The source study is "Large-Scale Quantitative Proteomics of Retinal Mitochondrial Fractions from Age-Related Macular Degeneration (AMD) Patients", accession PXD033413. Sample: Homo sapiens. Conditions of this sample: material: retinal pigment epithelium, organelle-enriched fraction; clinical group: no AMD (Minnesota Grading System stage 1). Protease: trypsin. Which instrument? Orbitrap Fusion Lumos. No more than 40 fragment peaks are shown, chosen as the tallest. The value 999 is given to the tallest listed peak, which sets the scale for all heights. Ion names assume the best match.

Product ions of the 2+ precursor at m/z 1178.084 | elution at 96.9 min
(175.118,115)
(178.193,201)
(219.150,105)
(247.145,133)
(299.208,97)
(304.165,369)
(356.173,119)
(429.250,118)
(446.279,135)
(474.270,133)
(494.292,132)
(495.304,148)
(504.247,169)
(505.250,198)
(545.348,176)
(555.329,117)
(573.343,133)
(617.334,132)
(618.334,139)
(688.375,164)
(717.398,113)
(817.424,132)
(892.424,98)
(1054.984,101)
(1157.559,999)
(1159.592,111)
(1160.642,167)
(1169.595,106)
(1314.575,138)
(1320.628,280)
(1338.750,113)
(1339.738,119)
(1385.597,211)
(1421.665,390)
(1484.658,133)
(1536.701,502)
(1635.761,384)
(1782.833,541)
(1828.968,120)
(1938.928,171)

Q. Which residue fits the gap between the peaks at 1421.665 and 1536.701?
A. The gap is 115.036, which matches aspartate (D), residue mass 115.027.

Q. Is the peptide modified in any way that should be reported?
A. No, none.

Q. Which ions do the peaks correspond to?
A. y1 +R (175.118), y5 (688.375), y6 +E (817.424), y9 +PNE (1157.559), y10 +Y (1320.628), y11 +T (1421.665), y12 +D (1536.701), y13 +V (1635.761), y14 +F (1782.833), y16 +GV (1938.928), b2 +FV (247.145), b3 +G (304.165), b5 +LG (474.270), b6 +V (573.343), b6-18 (555.329), a2 (219.150), a5 (446.279), a6 (545.348)

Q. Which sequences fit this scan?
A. FVGLGVFVDTYPNEEKQQER
Confidence: 99%
Alternatives: n/a

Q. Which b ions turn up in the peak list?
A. b2, b3, b5 and b6.